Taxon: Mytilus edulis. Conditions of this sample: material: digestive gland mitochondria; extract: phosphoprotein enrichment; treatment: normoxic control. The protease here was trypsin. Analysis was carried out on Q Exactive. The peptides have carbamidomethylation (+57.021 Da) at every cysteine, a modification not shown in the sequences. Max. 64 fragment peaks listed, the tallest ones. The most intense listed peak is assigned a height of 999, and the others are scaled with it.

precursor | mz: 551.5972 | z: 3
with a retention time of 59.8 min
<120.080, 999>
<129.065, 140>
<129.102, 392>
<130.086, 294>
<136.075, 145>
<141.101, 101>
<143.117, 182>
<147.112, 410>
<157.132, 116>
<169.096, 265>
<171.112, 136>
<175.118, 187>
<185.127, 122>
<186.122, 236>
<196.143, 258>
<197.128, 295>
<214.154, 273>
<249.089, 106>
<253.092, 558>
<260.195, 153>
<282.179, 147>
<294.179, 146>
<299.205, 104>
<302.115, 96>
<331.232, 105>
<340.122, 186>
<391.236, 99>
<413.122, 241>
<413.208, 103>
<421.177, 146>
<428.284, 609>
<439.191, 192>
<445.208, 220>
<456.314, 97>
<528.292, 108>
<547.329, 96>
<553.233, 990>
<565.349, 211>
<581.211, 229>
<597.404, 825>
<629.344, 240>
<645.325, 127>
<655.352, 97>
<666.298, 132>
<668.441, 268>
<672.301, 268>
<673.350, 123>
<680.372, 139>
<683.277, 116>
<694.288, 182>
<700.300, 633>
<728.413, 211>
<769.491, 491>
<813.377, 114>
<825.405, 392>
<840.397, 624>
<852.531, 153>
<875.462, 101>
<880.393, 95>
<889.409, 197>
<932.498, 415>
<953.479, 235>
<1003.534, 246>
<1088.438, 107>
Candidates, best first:
* HDSVNFICDHPAIK | 0.99
Monoisotopic mass: 1651.7777 Da | Mass error: -4.8 ppm | Share of listed intensity explained: 52% | Precursor neutral mass: 1651.770 Da
Fragment matches: 147.11 (y1), 260.20 (y2), 331.23 (y3), 428.28 (y4), 680.37 (y6), 840.40 (y7), 953.48 (y8), 253.09 (b2), 340.12 (b3), 439.19 (b4), 553.23 (b5), 700.30 (b6), 813.38 (b7), 1088.44 (b9), 129.10 (y1-H2O), 130.09 (y1-NH3), 421.18 (b4-H2O), 683.28 (b6-NH3), 672.30 (a6), 141.10 (PA-CO internal), 157.13 (AI-CO internal), 169.10 (PA internal), 185.13 (AI internal), 282.18 (PAI internal), 413.12 (CDH internal), 120.08 (immonium F)